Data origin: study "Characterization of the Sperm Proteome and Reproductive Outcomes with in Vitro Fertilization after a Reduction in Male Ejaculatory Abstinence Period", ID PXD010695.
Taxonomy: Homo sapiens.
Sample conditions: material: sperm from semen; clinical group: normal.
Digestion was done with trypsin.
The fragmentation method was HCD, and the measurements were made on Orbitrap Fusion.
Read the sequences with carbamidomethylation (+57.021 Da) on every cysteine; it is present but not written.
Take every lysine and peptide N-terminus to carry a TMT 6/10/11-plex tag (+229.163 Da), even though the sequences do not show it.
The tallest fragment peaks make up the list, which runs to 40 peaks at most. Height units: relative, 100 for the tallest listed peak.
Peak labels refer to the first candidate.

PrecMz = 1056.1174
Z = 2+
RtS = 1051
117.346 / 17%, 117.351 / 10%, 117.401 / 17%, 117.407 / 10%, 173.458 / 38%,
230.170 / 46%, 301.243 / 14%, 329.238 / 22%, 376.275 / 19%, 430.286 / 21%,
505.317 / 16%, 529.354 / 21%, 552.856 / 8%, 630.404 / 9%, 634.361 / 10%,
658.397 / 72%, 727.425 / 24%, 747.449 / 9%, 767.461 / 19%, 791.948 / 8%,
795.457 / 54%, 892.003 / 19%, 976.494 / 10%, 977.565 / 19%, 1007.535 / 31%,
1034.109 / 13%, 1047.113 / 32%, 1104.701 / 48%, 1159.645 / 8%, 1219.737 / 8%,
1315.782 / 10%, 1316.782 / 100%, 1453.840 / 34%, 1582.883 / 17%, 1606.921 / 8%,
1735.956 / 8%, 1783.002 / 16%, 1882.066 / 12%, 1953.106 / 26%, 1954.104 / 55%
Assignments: intact tag = 230.17; a1 = 301.24; b1 = 329.24; y1 = 376.28; b2 = 430.29; y2 = 505.32; b3 = 529.35; a4 = 630.40; y3 = 634.36; b4 = 658.40; y8^2 = 727.43; y4 = 747.45; a5 = 767.46; y9^2 = 791.95; b5 = 795.46; y11^2 = 892.00; b7 = 1007.54; prec-H2O^2 = 1047.11; y5 = 1104.70; y6 = 1219.74; y7 = 1316.78; y8 = 1453.84; y9 = 1582.88; b10 = 1606.92; b11 = 1735.96; y11 = 1783.00
Best match: VTVEHPDKLEEK - 99%
Molecular formula: C86[13C]12H162N19[15N]3O28
Calculated monoisotopic mass: 2110.2243 Da
Matched intensity: 73%
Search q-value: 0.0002
Protein match: Maltose/maltodextrin-binding periplasmic protein (malE, P0AEX9)
Position in protein: 61-72
Protein's organism: Escherichia coli
Neutral mass: 2110.220 Da
Order not shown by the fragments: none